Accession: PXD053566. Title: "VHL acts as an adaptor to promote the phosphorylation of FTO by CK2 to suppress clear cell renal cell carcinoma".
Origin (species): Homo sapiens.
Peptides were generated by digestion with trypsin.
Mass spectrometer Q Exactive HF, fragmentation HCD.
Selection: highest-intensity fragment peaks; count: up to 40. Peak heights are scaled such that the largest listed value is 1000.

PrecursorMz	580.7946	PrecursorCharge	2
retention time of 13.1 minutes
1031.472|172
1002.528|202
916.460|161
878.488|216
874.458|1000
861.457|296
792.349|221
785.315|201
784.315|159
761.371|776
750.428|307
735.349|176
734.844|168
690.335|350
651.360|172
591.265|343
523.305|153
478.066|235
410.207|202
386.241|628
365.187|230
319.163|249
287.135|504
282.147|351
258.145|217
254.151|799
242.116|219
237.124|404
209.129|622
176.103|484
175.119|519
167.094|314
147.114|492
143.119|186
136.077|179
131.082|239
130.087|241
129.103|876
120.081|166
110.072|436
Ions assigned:
ion	m/z
y1	175.12
y4	591.27
y5	690.34
y6	761.37
y7	874.46
y8	1002.53
b2	287.14
a1	131.08
Sequence: [+57.0215]-TQLAVC[+57.0215]QQR [0.60]